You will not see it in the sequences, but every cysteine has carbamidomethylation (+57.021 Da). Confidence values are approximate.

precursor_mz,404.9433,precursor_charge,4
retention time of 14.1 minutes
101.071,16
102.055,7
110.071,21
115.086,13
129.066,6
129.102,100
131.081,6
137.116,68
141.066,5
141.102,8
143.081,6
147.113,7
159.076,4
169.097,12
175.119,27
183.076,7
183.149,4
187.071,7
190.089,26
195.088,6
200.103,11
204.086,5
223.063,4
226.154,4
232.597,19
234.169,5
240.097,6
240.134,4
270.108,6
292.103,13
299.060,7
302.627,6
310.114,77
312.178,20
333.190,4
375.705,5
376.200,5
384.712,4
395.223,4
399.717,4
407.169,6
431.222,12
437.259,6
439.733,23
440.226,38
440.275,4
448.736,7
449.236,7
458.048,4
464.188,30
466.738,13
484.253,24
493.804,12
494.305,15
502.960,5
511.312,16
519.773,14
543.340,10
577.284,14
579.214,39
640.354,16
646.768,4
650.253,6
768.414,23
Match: HGDPGDAAQQEAKHR 99%
Formula: C65H101N25O24; Calculated mass: 1615.7451 Da; Error: -0.6 ppm; Residues whose order the peaks leave open: H1-G2
Fragment annotation:
101.071,16 (immonium Q)
102.055,7 (immonium E)
110.071,21 (immonium H)
115.086,13 (int(AA-CO))
129.066,6 (n/a)
129.102,100 (n/a)
131.081,6 (n/a)
137.116,68 (n/a)
141.066,5 (n/a)
141.102,8 (n/a)
143.081,6 (int(AA))
147.113,7 (n/a)
159.076,4 (int(DA-CO))
169.097,12 (n/a)
175.119,27 (y1)
183.076,7 (n/a)
183.149,4 (n/a)
187.071,7 (int(DA))
190.089,26 (n/a)
195.088,6 (b2)
200.103,11 (int(AQ))
204.086,5 (b4++)
223.063,4 (n/a)
226.154,4 (n/a)
232.597,19 (b5++)
234.169,5 (n/a)
240.097,6 (n/a)
240.134,4 (n/a)
270.108,6 (int(GDP))
292.103,13 (b3-H2O)
299.060,7 (n/a)
302.627,6 (n/a)
310.114,77 (b3)
312.178,20 (y2)
333.190,4 (n/a)
375.705,5 (y6-H2O++)
376.200,5 (y6-NH3++)
384.712,4 (y6++)
395.223,4 (n/a)
399.717,4 (n/a)
407.169,6 (b4)
431.222,12 (n/a)
437.259,6 (n/a)
439.733,23 (y7-H2O++)
440.226,38 (y7-NH3++)
440.275,4 (y3)
448.736,7 (y7++)
449.236,7 (y7++ iso1)
458.048,4 (n/a)
464.188,30 (b5)
466.738,13 (n/a)
484.253,24 (y8++)
493.804,12 (n/a)
494.305,15 (n/a)
502.960,5 (n/a)
511.312,16 (y4)
519.773,14 (y9++)
543.340,10 (n/a)
577.284,14 (y10++)
579.214,39 (b6)
640.354,16 (y5)
646.768,4 (n/a)
650.253,6 (b7)
768.414,23 (y6)

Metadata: Sample species: Homo sapiens. The proteins had been digested by trypsin. MS2 fragmentation method: HCD.